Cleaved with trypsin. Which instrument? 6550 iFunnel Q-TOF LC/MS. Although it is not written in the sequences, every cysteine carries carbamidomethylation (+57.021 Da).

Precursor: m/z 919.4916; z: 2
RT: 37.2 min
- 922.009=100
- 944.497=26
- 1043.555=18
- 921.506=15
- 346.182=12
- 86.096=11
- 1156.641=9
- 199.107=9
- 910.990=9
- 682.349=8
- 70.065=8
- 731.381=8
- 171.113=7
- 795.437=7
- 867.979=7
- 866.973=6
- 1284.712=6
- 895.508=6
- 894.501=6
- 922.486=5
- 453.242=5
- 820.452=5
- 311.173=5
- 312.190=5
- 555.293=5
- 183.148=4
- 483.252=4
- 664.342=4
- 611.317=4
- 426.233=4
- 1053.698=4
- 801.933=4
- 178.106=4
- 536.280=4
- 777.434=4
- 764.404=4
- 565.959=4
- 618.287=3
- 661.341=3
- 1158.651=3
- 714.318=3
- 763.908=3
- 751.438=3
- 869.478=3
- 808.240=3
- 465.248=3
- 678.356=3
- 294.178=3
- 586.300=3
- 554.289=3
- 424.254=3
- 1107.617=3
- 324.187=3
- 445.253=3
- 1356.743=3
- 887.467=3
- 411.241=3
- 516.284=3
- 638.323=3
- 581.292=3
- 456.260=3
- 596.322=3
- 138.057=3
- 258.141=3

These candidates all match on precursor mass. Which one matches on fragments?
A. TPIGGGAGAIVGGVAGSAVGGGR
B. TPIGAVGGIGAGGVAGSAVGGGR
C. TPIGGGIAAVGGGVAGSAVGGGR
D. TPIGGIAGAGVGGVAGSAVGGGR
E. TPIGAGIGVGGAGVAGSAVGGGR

(A)

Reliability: 99%
Explained peaks:
346.182	y4
445.253	y5
516.284	y6
731.381	y9
887.467	y11
944.497	y12
1043.555	y13
1156.641	y14
1284.712	y16
763.908	y20(2+)
820.452	y21(2+)
199.107	b2
312.190	b3
426.233	b5
483.252	b6
554.289	b7
611.317	b8
682.349	b9
795.437	b10
894.501	b11
1107.617	b14
586.300	y7-17
294.178	b3-18
465.248	b6-18
536.280	b7-18
664.342	b9-18
777.434	b10-18
171.113	a2
910.990	precursor-17(2+)
453.242	internal PIGGGA
70.065	immonium P
86.096	immonium L/I
764.404	y20(2+)+i
895.508	b11+i